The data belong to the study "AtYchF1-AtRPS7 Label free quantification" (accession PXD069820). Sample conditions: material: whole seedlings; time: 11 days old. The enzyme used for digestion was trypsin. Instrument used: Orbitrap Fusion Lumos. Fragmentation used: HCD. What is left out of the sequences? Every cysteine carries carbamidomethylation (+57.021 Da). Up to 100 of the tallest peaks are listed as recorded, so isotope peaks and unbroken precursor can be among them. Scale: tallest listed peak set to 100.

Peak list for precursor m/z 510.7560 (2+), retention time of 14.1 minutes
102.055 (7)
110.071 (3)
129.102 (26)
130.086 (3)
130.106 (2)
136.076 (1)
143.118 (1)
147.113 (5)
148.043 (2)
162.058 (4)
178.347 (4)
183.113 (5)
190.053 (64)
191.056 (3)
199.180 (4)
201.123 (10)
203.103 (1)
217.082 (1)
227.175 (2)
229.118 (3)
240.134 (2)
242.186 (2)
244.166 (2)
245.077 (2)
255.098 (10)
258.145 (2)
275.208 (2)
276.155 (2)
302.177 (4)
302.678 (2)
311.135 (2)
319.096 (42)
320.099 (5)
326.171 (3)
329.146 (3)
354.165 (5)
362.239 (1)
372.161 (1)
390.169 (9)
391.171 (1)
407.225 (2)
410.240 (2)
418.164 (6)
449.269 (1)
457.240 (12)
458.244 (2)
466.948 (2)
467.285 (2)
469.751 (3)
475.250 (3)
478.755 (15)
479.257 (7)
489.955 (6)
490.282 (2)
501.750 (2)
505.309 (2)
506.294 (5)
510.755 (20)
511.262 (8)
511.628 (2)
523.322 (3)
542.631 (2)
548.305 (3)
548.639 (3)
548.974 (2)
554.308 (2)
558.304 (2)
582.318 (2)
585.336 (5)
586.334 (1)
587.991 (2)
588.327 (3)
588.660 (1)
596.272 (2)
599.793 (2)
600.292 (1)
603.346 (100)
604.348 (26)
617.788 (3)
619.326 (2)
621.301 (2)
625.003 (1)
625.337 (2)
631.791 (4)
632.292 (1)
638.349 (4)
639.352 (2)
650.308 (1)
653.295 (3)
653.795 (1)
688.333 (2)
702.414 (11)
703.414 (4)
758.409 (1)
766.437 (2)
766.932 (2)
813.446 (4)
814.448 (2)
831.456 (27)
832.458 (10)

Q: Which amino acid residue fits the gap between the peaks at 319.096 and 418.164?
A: That is a gap of 99.068, so it matches valine (V) (residue mass 99.068).

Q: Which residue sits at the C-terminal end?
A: Lysine, symbol K.

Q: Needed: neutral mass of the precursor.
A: In daltons, 1019.497, from (m/z − 1.00728) × 2.

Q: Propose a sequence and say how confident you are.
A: [+42.0106]-M[+15.9949]EVPGSSKK [99%]

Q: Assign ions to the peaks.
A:
immonium E	102.055
y1-H2O	129.102
y1-NH3	130.086
y1-H2O M+1	130.106
y1	147.113
a1	162.058
b1	190.053
b1 M+1	191.056
int. EV-CO	201.123
int. EV	229.118
b2-CH4SO	255.098
y2	275.208
y6(2+)	302.177
y6(2+) M+1	302.678
b2	319.096
b2 M+1	320.099
int. EVP	326.171
int. PGSS	329.146
b3-CH4SO	354.165
y3	362.239
a3	390.169
a3 M+1	391.171
y8-H2O(2+)	407.225
b3	418.164
y4	449.269
int. PGSSK	457.240
int. PGSSK M+1	458.244
precursor-CH4SO(2+)	478.755
precursor-CH4SO(2+) M+1	479.257
precursor-H2O(2+)	501.750
y5	506.294
precursor(2+)	510.755
y6-H2O	585.336
y6-H2O M+1	586.334
y6	603.346
y6 M+1	604.348
y7	702.414
y7 M+1	703.414
y8-H2O	813.446
y8-H2O M+1	814.448
y8	831.456
y8 M+1	832.458

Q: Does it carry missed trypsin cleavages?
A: 1 missed, following K8.

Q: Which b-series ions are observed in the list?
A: b1, b2 and b3.